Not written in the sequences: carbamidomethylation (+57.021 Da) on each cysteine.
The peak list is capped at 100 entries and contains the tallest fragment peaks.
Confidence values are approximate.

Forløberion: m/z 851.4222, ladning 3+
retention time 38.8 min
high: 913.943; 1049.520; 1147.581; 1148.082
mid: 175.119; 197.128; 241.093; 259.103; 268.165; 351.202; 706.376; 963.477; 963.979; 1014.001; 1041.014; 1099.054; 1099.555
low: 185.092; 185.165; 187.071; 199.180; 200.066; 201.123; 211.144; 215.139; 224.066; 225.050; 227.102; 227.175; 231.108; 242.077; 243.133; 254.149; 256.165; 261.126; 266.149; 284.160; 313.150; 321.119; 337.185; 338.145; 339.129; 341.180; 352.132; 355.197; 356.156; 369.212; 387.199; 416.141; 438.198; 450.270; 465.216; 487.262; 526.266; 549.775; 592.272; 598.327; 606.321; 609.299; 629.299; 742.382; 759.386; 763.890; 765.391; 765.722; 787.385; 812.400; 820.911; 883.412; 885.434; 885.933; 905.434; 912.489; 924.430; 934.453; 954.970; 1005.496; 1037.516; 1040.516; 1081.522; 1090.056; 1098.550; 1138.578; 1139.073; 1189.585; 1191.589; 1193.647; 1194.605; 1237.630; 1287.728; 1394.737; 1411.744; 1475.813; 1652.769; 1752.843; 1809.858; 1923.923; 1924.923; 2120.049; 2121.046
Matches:
1. NGSPVATVGENDSIIFFNFRPDR - confident
Modifications: none | Molecular formula: C113H170N32O36 | Calculated monoisotopic mass: 2551.2455 Da | Precursor mass error: -0.3 ppm | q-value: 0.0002 | Protein's organism: Acetivibrio thermocellus | Measured neutral mass: 2551.245 Da | Residues the ladder does not order: N1-S3, S13-I14, F16-R20, P21-D22
Fragment assignments:
1148.082: y20++ isotope
913.943: y15++
1049.520: y18++
1147.581: y20++
1014.001: y17++
963.979: y16++ isotope
706.376: y11++
175.119: y1
963.477: y16++
197.128: int PV
268.165: int PVA
1099.555: y19++ isotope
259.103: b3
241.093: b3-H2O
1099.054: y19++
1041.014: y18-NH3++
820.911: y13++
242.077: b3-NH3
387.199: y3
369.212: int PVAT
1139.073: y20-NH3++
1040.516: y18-H2O++
1081.522: y8-NH3
266.149: int SPV-H2O
885.933: y14++ isotope
199.180: int II-CO
1005.496: y17-NH3++
885.434: y14++
1194.605: y9-NH3
201.123: int TV
905.434: y15-NH3++
787.385: y6-NH3
934.453: y7-NH3
227.175: int II
1411.744: y11
284.160: int SPV
763.890: y12++
339.129: b4-NH3
1138.578: y20-H2O++
1809.858: y15-NH3
438.198: b5-NH3
606.321: y9++
341.180: int GSPV
338.145: b4-H2O
231.108: a3
185.092: int SP
549.775: y8++
812.400: y13-NH3++
954.970: y16-NH3++
526.266: b6
187.071: int GE
355.197: int SPVA
1098.550: y8
1090.056: y19-H2O++
1752.843: y14-NH3
609.299: b7-H2O
765.391: b9-H2O
416.141: int GEND
356.156: b4

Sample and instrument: Experimental condition: organism: SEM1b microbial consortium (Ruminiclostridium thermocellum, Coprothermobacter proteolyticus, Methanothermobacter thermautotrophicus and others); material: cells from culture; medium: spruce cellulose medium; time: 18 h. Protease for the digest: trypsin. Spectra from Q Exactive, fragmentation method HCD.